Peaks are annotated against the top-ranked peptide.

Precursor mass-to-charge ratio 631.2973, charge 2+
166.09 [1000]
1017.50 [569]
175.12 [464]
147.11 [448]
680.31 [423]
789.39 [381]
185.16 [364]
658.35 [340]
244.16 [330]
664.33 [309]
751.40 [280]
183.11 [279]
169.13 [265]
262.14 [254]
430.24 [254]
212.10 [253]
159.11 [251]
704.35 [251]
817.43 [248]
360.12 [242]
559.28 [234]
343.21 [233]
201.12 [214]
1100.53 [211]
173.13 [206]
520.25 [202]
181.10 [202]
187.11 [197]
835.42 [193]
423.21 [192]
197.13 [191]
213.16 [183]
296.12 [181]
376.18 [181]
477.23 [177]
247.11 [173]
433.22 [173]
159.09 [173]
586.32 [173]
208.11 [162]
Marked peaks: 175.12 = y1 +R | 430.24 = y4 +ASP | 559.28 = y5 +E | 658.35 = y6 +V | 789.39 = y7 +M | 1017.50 = y9 +DL | 360.12 = b3 +PM(ox)D | 1100.53 = y10-CH4SO | 181.10 = b2-CH4SO | 296.12 = b3-CH4SO
Top candidate: PM(ox)DLMVEASPR (0.99)
Molecular formula: C52H88N14O18S2 | Precursor mass error: -3.3 ppm | Intensity explained: 28% | Bond coverage: 7 of 10 | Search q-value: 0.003 | Order not shown by the fragments: P1-M2, A8-P10

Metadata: The sample derives from Homo sapiens. Peptides were generated by digestion with trypsin. MS2 spectra: HCD, acquired on Q Exactive HF.